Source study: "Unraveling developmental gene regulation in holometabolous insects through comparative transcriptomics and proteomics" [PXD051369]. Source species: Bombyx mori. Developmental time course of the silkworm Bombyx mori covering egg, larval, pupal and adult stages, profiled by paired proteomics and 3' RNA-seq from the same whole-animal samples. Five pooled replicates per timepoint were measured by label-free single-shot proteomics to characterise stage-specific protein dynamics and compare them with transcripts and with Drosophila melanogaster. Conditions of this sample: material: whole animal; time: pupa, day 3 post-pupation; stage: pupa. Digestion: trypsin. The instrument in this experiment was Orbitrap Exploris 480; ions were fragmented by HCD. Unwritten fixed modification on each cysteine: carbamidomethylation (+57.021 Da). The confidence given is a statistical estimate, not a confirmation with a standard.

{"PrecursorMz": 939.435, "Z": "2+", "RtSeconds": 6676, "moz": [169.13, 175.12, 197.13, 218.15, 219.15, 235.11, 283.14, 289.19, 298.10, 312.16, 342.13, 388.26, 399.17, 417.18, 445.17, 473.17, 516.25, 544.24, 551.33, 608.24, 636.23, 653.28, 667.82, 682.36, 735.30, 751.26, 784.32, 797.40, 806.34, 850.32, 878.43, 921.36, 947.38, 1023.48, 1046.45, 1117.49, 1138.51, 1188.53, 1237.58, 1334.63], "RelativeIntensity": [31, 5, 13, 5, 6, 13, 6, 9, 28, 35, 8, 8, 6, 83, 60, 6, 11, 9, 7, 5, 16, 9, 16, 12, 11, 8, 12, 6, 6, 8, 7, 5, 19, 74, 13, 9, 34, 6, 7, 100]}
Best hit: (pyro)-QADFVPVDPEDMYVAAK
Estimated confidence: 0.99
Molecular formula: C85H124N18O28S
Calculated monoisotopic mass: 1876.8553 Da
Explained intensity: 80%
Cleavages seen: 10 of 16
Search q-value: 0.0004
Species: Bombyx mori
Observed mass: 1876.855 Da
Stretches of unproven order: Q1-D3, P9-D11, M12-Y13, A16-K17
Labelled peaks:
169.13: VP-CO internal
197.13: VP internal
218.15: y2
289.19: y3
298.10: b3
312.16: PVD internal
342.13: DPE internal
388.26: y4
417.18: a4
445.17: b4
473.17: PEDM internal
516.25: a5
544.24: b5
636.23: PEDMY internal
653.28: PVDPED internal
667.82: y12^2
682.36: y6
735.30: PEDMYV internal
1023.48: y9
1138.51: y10
1237.58: y11
1334.63: y12